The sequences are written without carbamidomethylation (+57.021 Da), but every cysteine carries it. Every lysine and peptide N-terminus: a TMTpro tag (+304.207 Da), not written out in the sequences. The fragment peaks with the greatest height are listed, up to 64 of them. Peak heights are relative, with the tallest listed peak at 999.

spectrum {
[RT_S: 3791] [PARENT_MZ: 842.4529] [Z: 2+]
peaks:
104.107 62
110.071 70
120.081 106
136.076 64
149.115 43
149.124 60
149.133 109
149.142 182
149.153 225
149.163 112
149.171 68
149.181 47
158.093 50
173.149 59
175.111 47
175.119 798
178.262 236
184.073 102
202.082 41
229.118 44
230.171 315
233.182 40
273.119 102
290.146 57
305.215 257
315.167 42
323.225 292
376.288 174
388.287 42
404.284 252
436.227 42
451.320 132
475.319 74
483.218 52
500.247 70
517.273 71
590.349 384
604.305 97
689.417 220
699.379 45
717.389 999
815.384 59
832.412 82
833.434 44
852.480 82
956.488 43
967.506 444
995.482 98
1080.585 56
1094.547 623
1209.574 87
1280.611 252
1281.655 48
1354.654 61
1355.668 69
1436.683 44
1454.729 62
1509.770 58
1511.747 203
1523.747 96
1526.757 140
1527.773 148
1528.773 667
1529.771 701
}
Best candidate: VADVYDISNIDR
Reliability: high
PTMs: only the fixed ones; Molecular formula: C67[13C]7H119N17[15N]2O25; Cleavages seen: 11 of 11; Protein: Creatine kinase S-type, mitochondrial (Ckmt2, Q6P8J7); Location: 364-375; Measured neutral mass: 1682.891 Da
Peak identities: 136.076: Y immonium; 158.093: y1-NH3; 175.119: y1; 184.073: int(SN-H2O); 202.082: int(SN); 229.118: int(DI); 273.119: y2-NH3; 290.146: y2; 305.215: whole tag; 315.167: int(ISN); 376.288: a1; 404.284: b1; 475.319: b2; 500.247: y4-NH3; 517.273: y4; 590.349: b3; 604.305: y5; 689.417: b4; 699.379: y6-H2O; 717.389: y6; 815.384: y7-NH3; 832.412: y7; 833.434: prec-H2O 2+; 852.480: b5; 967.506: b6; 995.482: y8; 1080.585: b7; 1094.547: y9; 1209.574: y10; 1280.611: y11; 1281.655: b9; 1509.770: b11

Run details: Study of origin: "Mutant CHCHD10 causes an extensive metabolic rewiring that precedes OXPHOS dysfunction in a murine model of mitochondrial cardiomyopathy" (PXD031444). Origin (species): Mus musculus. Sample conditions: material: heart. Proteins were proteolysed with trypsin. The measurements used Orbitrap Fusion Lumos as the mass spectrometer and HCD for fragmentation.